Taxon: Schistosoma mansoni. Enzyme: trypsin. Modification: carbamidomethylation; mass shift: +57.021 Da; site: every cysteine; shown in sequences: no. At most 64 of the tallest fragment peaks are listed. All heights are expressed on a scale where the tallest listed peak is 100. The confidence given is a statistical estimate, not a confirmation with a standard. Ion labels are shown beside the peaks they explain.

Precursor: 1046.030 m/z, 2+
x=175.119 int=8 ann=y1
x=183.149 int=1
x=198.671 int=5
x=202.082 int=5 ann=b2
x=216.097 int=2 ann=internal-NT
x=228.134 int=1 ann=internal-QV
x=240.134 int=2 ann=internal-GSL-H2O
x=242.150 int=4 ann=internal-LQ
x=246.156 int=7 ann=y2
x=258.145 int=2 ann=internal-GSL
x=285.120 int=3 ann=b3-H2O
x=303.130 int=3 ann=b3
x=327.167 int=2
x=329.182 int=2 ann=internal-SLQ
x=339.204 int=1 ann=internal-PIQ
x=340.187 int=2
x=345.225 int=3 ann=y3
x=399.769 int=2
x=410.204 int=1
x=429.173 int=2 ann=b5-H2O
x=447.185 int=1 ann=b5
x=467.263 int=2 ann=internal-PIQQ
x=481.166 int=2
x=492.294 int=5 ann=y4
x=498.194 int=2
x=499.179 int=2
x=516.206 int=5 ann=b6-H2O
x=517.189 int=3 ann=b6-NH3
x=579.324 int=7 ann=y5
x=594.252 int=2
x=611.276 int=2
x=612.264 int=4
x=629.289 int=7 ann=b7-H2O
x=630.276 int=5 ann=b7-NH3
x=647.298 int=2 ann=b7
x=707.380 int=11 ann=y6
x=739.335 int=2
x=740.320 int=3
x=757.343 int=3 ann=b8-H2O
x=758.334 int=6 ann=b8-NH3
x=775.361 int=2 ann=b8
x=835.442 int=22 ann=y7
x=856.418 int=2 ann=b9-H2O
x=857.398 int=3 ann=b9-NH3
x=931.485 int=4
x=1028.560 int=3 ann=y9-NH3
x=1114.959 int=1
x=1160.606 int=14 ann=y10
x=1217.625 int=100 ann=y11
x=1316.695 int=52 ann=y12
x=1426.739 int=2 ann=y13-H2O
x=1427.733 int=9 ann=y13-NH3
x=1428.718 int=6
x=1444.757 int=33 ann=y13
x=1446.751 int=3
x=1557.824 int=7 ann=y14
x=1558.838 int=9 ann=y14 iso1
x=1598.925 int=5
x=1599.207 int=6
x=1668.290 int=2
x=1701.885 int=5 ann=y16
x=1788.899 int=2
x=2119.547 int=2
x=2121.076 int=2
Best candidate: SNTSGSLQVGDPIQQSFVAR (confidence 99%)
Mods: none; Formula: C88H143N27O32; Bonds covered: 16 of 19; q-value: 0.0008; Source protein: ATP synthase-coupling factor 6, mitochondrial (A0A3Q0KUT8); Neutral mass: 2090.045 Da; Order not fixed by the main ion series: S1-N2, D11-I13